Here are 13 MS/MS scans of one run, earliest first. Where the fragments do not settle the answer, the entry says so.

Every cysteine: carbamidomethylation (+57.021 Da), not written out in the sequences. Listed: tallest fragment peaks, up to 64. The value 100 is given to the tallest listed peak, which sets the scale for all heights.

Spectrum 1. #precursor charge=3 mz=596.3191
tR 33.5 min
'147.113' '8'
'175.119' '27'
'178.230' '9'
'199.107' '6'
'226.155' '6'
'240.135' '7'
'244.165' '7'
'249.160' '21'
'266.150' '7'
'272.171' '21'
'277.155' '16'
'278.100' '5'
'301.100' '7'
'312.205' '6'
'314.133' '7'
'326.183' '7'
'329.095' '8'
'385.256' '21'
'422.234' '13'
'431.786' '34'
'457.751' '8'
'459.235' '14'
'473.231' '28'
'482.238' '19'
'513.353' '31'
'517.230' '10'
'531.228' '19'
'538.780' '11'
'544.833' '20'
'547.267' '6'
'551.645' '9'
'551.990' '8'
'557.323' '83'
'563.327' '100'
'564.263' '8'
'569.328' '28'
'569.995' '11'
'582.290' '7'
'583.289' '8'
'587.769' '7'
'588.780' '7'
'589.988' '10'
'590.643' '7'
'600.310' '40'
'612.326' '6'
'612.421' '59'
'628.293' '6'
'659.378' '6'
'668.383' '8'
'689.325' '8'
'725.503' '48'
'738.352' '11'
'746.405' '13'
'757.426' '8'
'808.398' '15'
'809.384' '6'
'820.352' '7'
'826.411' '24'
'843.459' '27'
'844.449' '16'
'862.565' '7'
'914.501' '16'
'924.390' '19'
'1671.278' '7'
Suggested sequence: RTSVSS[Phospho]PEHLVKPLR isolated at M+1 (prob. 0.70); or RTSVS[Phospho]SPEHLVKPLR isolated at M+1 (prob. 0.15); or RTS[Phospho]VSSPEHLVKPLR isolated at M+1 (prob. 0.05)
Too few site-determining ions to place the modification firmly.
What each peak is for the leading candidate:
175.12,y_1
385.26,y_3
513.35,y_4
612.42,y_5
725.50,y_6
862.57,y_7
431.79,y_7^2
544.83,y_9^2
266.15,b_5^2
924.39,b_8
531.23,b_9^2
587.77,b_10^2
600.31,b_6-H3PO4
826.41,b_8-H3PO4
482.24,b_9-H3PO4^2
538.78,b_10-H3PO4^2
628.29,b_11-H2O^2
757.43,b_14-H3PO4^2
563.33,p-H3PO4^3
589.99,p-H2O^3
226.16,int. KP

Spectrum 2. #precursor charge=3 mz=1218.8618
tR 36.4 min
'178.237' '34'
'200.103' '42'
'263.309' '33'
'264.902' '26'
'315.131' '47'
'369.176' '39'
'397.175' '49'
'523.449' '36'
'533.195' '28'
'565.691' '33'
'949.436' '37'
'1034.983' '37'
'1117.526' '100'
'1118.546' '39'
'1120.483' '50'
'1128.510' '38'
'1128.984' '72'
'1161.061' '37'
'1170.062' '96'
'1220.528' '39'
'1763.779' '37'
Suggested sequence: QADVADQQTTELPAENGETENQS[Phospho]PASEEEKEAK isolated at M+1 (prob. 0.50); or something else (prob. 0.50)
What each peak is:
949.44,y_8
1117.53,y_10
200.10,b_2
315.13,b_3
1128.51,y_21-H3PO4^2
397.18,b_4-NH3

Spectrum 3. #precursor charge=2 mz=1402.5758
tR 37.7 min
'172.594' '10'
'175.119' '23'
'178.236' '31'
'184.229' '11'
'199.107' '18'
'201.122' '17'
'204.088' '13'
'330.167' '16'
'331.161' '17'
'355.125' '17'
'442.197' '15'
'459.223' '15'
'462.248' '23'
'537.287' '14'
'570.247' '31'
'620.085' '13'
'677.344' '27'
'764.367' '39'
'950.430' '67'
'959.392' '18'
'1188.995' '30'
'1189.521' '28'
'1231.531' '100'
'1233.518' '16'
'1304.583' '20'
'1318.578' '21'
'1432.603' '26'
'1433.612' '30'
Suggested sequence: SLEPESQQSSAENSPS[Phospho]DGESSQTWR isolated at M+1 (prob. 0.85); or SLEPESQQSSAENS[Phospho]PSDGESSQTWR isolated at M+1 (prob. 0.05)
Too few site-determining ions to place the modification firmly.
Intensity explained: 57%
What each peak is for the leading candidate:
175.12,y_1
462.25,y_3
677.34,y_5
764.37,y_6
950.43,y_8
201.12,b_2
330.17,b_3
1231.53,y_11-H3PO4
1318.58,y_12-H3PO4
1432.60,y_13-H3PO4
442.20,int. PESQ
1433.61,y_13-H3PO4 13C

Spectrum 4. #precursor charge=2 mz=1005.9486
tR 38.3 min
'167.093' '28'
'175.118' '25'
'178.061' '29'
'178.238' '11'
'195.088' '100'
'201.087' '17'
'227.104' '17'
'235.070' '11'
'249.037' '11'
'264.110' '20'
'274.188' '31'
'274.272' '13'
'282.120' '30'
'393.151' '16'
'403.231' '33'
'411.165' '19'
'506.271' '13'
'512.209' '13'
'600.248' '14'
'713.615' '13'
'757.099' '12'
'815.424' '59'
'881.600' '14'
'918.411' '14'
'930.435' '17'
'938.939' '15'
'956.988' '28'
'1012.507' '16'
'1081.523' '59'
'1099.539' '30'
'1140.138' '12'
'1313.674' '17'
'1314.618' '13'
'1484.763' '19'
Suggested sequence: GHSETSTLSS[Phospho]QPSIDEVR isolated at M+1 (prob. 0.80); or GHSETSTLS[Phospho]SQPSIDEVR isolated at M+1 (prob. 0.15)
Too few site-determining ions to place the modification firmly.
What each peak is for the leading candidate:
175.12,y_1
274.19,y_2
403.23,y_3
815.42,y_7
195.09,b_2
282.12,b_3
411.17,b_4
512.21,b_5
1012.51,y_9-H3PO4
1099.54,y_10-H3PO4
1313.67,y_12-H3PO4
264.11,b_3-H2O
393.15,b_4-H2O
167.09,a_2

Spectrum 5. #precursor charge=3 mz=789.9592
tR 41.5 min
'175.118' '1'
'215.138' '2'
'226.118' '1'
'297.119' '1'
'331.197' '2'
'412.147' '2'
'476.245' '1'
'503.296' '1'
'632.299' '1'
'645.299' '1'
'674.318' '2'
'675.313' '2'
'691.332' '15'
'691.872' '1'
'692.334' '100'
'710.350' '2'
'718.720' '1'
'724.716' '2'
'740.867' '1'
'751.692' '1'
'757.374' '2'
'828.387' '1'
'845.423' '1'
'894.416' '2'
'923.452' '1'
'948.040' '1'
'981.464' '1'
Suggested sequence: S[Phospho]RVNS[Phospho]SGES[Phospho]GGESDEFLQSR (prob. 0.15); or S[Phospho]RVNSS[Phospho]GES[Phospho]GGESDEFLQSR (prob. 0.15); or SRVNS[Phospho]S[Phospho]GES[Phospho]GGESDEFLQSR (prob. 0.10); or S[Phospho]RVNS[Phospho]S[Phospho]GESGGESDEFLQSR (prob. 0.10); or something else (prob. 0.50)
Too few site-determining ions to place the modification firmly.
What each peak is for the leading candidate:
175.12,y_1
503.30,y_4
894.42,y_7
981.46,y_8

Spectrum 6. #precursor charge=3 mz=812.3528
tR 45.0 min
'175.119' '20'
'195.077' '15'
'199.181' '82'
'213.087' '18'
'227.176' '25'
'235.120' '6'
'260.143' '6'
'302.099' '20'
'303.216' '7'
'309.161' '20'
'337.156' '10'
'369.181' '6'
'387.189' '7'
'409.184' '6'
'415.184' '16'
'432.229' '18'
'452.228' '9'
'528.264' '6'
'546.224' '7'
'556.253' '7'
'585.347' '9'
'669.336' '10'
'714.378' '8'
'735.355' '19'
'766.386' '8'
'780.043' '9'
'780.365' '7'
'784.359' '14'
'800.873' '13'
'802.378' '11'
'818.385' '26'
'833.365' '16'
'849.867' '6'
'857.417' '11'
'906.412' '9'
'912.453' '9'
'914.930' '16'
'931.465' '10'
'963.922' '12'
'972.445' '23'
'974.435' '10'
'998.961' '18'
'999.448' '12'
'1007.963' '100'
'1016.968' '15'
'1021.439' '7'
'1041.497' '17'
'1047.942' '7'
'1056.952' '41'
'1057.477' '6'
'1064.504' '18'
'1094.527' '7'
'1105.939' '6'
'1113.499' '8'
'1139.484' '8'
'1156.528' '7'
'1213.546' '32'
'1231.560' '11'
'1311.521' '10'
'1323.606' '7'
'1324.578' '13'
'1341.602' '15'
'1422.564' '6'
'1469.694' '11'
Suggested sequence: DGVHFLPHASSSAQS[Phospho]PCGSPGMK isolated at M+1 (prob. 0.75); or DGVHFLPHASSS[Phospho]AQSPCGSPGMK isolated at M+1 (prob. 0.05); or something else (prob. 0.20)
Too few site-determining ions to place the modification firmly.
What each peak is for the leading candidate:
432.23,y_4
833.37,y_8
409.18,b_4
556.25,b_5
669.34,b_6
766.39,b_7
452.23,b_8^2
849.87,b_16^2
260.14,y_2-H2O
800.87,b_16-H3PO4^2

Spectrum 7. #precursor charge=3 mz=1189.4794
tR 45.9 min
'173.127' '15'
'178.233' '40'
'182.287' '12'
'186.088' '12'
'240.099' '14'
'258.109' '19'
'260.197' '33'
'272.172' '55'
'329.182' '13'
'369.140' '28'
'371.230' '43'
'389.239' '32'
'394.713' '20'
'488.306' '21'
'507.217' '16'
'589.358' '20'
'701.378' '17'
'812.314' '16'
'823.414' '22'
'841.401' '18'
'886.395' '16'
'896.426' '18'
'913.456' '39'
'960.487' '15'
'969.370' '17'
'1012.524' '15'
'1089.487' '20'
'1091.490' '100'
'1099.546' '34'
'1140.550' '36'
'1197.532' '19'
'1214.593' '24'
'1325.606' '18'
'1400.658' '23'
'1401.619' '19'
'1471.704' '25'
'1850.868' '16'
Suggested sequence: GQDNQDSSHQESSLQQEAGEDSVS[Phospho]S[Phospho]GETVELK isolated at M+1 (prob. 0.15); or GQDNQDSSHQESSLQQEAGEDS[Phospho]VS[Phospho]SGETVELK isolated at M+1 (prob. 0.15); or GQDNQDSSHQESSLQQEAGEDS[Phospho]VSS[Phospho]GETVELK isolated at M+1 (prob. 0.15); or something else (prob. 0.55)
Too few site-determining ions to place the modification firmly.
What each peak is for the leading candidate:
260.20,y_2
389.24,y_3
488.31,y_4
589.36,y_5
186.09,b_2
969.37,b_9
371.23,y_3-H2O
701.38,y_6-NH3
1197.53,y_11-H3PO4
240.10,int. EAG-H2O
258.11,int. EAG
329.18,int. SLQ

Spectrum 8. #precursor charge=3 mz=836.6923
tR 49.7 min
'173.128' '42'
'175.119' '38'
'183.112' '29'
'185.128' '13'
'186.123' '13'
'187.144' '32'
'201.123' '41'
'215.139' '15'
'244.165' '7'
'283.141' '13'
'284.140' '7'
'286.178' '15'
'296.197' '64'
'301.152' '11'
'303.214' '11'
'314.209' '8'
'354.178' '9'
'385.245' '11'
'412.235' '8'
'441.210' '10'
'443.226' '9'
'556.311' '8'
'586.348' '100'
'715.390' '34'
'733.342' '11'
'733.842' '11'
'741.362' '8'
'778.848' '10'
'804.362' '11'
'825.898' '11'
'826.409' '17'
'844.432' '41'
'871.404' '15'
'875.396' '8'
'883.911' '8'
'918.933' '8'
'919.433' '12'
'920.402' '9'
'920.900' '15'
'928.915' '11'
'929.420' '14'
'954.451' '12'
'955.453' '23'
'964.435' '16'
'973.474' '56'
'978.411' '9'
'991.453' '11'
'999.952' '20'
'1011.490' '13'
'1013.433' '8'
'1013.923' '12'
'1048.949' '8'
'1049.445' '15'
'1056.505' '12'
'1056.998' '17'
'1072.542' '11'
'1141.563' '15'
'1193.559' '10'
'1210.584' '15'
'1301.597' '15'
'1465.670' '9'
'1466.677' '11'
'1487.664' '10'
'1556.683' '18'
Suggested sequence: VTLAAN[Deamidated]GKS[Phospho]ADCS[Phospho]VEEEPWKR (prob. 0.90)
Intensity explained: 59%
What each peak is:
175.12,y_1
303.21,y_2
586.35,y_4
715.39,y_5
844.43,y_6
973.47,y_7
1072.54,y_8
201.12,b_2
314.21,b_3
385.25,b_4
1141.56,y_9-H3PO4
1301.60,y_10-H3PO4
1487.66,y_12-H3PO4
1048.95,y_18-H3PO4^2
183.11,b_2-H2O
296.20,b_3-H2O
173.13,a_2
185.13,int. LA
186.12,int. GK
187.14,int. TL-CO
215.14,int. TL
284.14,int. PW
286.18,int. TLA
301.15,int. N[Deamidated]GK
412.24,int. PWK
1049.45,y_18-H3PO4^2 13C

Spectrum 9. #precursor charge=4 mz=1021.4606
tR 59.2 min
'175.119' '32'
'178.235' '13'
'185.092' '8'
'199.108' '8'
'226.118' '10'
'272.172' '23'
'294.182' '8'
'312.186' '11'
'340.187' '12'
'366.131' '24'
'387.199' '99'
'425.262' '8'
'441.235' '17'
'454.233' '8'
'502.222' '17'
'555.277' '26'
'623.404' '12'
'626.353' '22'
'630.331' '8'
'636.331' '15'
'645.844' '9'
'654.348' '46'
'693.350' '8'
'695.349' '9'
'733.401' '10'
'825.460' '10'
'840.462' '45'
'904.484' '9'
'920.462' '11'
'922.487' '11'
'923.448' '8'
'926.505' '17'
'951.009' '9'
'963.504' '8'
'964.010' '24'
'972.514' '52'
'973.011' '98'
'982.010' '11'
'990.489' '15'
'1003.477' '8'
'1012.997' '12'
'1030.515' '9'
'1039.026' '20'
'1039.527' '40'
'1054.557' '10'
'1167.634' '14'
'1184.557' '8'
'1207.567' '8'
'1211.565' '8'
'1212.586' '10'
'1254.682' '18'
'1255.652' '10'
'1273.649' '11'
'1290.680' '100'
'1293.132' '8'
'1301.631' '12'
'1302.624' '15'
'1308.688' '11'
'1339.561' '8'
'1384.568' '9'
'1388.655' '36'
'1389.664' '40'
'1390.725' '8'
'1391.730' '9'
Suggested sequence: SDYATYSNSNHAAPSSNAS[Phospho]PPEGFASHSLQTSDVVIHR isolated at M+1 (prob. 0.35); or SDYATY[Phospho]SNSNHAAPSSNASPPEGFASHSLQTSDVVIHR isolated at M+1 (prob. 0.20); or SDYATYSNSNHAAPS[Phospho]SNASPPEGFASHSLQTSDVVIHR isolated at M+1 (prob. 0.10); or SDYATYS[Phospho]NSNHAAPSSNASPPEGFASHSLQTSDVVIHR isolated at M+1 (prob. 0.05); or something else (prob. 0.30)
Too few site-determining ions to place the modification firmly.
What each peak is for the leading candidate:
175.12,y_1
425.26,y_3
623.40,y_5
825.46,y_7
926.51,y_8
1054.56,y_9
1167.63,y_10
1254.68,y_11
1391.73,y_12
990.49,y_18^2
1039.03,y_19^2
366.13,b_3
1030.52,y_19-NH3^2
1301.63,y_25-H3PO4^2
1039.53,y_19^2 13C

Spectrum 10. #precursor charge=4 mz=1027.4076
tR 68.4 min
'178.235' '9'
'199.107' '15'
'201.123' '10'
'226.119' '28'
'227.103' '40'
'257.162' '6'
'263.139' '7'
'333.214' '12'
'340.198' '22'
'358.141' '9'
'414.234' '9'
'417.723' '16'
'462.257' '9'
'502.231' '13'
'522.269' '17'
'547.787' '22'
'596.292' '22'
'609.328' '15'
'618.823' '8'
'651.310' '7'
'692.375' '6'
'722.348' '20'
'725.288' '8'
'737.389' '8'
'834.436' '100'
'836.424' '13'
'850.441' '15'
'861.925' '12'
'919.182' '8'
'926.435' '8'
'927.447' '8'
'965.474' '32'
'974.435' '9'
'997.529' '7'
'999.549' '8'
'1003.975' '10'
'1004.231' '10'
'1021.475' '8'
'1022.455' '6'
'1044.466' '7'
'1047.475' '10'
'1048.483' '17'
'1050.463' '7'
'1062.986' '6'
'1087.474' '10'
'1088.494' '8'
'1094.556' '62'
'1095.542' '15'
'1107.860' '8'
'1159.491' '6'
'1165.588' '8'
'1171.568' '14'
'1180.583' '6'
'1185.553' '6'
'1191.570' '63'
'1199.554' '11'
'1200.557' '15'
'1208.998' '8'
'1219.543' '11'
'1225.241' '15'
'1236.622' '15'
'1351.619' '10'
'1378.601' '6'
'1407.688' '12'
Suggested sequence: DLKGPS[Phospho]S[Phospho]QEDESGGLEDS[Phospho]PDRGACSTPEMPQFESVK (prob. 0.15); or DLKGPS[Phospho]SQEDES[Phospho]GGLEDS[Phospho]PDRGACSTPEMPQFESVK (prob. 0.15); or DLKGPSS[Phospho]QEDES[Phospho]GGLEDS[Phospho]PDRGACSTPEMPQFESVK (prob. 0.10); or DLKGPS[Phospho]S[Phospho]QEDESGGLEDSPDRGACST[Phospho]PEMPQFESVK (prob. 0.05); or something else (prob. 0.55)
Too few site-determining ions to place the modification firmly.
What each peak is for the leading candidate:
333.21,y_3
462.26,y_4
609.33,y_5
737.39,y_6
834.44,y_7
417.72,y_7^2
965.47,y_8
1191.57,y_10
596.29,y_10^2
1159.49,y_20^2
414.23,b_4
199.11,b_4-NH3^2
725.29,b_14-H3PO4^2
201.12,a_2
358.14,int. PEM
502.23,int. PQFE

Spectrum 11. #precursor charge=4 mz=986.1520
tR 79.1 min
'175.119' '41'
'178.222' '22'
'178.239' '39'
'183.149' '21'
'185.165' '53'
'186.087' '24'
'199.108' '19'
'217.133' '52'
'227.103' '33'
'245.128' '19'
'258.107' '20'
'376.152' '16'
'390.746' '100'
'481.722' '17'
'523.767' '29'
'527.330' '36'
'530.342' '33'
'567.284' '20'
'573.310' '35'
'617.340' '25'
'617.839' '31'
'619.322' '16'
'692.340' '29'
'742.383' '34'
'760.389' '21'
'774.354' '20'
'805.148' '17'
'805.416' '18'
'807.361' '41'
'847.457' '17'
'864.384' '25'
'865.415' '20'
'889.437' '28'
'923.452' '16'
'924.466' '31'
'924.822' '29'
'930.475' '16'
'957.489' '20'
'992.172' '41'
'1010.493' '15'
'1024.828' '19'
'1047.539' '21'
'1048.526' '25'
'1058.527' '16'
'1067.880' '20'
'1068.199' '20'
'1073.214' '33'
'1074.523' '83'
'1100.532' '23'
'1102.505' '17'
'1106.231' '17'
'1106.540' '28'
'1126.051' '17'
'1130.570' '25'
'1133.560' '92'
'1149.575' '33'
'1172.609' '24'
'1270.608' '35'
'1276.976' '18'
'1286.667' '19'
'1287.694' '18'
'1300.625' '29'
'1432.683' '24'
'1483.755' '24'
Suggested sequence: GQT[Phospho]YATEWSDDESGNPFGGNEAN[Deamidated]GGANPFEDDAKGVR isolated at M+1 (prob. 0.55); or something else (prob. 0.45)
What each peak is:
175.12,y_1
530.34,y_5
760.39,y_7
889.44,y_8
1133.56,y_10
567.28,y_10^2
1432.68,y_14
774.35,y_15^2
186.09,b_2
742.38,y_7-H2O
1300.63,y_12-H2O

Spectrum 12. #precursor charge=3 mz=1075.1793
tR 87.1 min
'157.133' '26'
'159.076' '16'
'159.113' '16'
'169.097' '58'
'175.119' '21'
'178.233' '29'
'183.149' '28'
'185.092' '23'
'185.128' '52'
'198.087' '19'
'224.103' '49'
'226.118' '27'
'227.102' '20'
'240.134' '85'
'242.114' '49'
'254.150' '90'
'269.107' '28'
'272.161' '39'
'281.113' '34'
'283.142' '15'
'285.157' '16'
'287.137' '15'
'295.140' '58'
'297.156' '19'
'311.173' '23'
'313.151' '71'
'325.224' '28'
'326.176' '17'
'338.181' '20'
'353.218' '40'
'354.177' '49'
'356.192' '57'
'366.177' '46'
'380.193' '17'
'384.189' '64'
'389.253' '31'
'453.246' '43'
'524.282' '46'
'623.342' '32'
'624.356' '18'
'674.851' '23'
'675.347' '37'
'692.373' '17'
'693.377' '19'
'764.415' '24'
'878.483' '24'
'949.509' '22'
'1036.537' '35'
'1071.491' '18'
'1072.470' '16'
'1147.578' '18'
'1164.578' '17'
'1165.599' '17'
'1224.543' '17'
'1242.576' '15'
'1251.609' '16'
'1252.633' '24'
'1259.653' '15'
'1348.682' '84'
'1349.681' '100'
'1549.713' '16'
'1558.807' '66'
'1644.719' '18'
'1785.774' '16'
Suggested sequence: MHSSVTQATQTS[Phospho]PEVPLPSQSANFLDITR isolated at M+1 (prob. 0.55); or MHSSVTQATQT[Phospho]SPEVPLPSQSANFLDITR isolated at M+1 (prob. 0.10); or MHSS[Phospho]VTQATQTSPEVPLPSQSANFLDITR isolated at M+1 (prob. 0.10); or MHS[Phospho]SVTQATQTSPEVPLPSQSANFLDITR isolated at M+1 (prob. 0.05); or something else (prob. 0.20)
Too few site-determining ions to place the modification firmly.
What each peak is for the leading candidate:
175.12,y_1
389.25,y_3
764.42,y_6
878.48,y_7
949.51,y_8
1036.54,y_9
1164.58,y_10
1251.61,y_11
1348.68,y_12
674.85,y_12^2
1558.81,y_14
269.11,b_2
1071.49,b_10
1147.58,y_10-NH3
287.14,int. QSA
295.14,int. PSQ-H2O
313.15,int. PSQ
675.35,y_12^2 13C
1349.68,y_12 13C

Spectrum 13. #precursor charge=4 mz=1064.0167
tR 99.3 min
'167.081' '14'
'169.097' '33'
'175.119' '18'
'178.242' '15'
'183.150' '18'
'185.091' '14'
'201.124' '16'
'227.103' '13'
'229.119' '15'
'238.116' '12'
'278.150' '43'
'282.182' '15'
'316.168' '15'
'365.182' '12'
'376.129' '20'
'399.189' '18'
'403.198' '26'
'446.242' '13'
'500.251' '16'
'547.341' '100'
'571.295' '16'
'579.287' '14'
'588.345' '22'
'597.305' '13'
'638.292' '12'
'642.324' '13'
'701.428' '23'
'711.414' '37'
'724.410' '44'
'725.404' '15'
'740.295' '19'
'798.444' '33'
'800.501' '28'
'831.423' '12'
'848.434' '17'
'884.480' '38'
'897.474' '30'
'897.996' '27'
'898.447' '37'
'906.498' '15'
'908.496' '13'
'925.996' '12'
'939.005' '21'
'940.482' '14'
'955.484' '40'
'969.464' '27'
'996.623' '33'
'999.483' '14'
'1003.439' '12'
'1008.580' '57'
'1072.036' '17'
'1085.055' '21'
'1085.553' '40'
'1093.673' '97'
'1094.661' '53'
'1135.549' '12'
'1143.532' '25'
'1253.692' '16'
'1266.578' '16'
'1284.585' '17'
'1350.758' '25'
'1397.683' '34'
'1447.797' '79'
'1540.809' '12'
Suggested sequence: VECTPTPIAPSMLPAFS[Phospho]PAPPTPPTS[Phospho]PPCPPVVLSAAIAR isolated at M+1 (prob. 0.70); or VECTPTPIAPSMLPAFSPAPPT[Phospho]PPTS[Phospho]PPCPPVVLSAAIAR isolated at M+1 (prob. 0.10); or VECTPTPIAPSMLPAFS[Phospho]PAPPTPPT[Phospho]SPPCPPVVLSAAIAR isolated at M+1 (prob. 0.05); or something else (prob. 0.15)
Too few site-determining ions to place the modification firmly.
What each peak is for the leading candidate:
175.12,y_1
588.35,y_6
701.43,y_7
800.50,y_8
996.62,y_10
1093.67,y_11
547.34,y_11^2
1253.69,y_12
1350.76,y_13
1447.80,y_14
724.41,y_14^2
955.48,y_18^2
229.12,b_2
898.45,b_8
969.46,b_9
1284.59,b_12
1397.68,b_13
906.50,y_18-H3PO4^2
1135.55,b_11-H2O
1266.58,b_12-H2O
201.12,a_2
167.08,int. PS-H2O
169.10,int. AP
185.09,int. PS
282.18,int. PIA
316.17,int. PAF
597.31,int. PIAPSM

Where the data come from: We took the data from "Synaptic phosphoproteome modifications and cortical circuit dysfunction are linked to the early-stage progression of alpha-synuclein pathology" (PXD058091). Biological source: Mus musculus. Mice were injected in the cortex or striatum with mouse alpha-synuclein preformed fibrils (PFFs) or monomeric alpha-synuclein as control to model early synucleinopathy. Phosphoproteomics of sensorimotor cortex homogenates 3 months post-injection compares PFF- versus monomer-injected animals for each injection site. The digesting enzyme was trypsin. The measurements used Orbitrap Fusion Lumos as the mass spectrometer and HCD for fragmentation.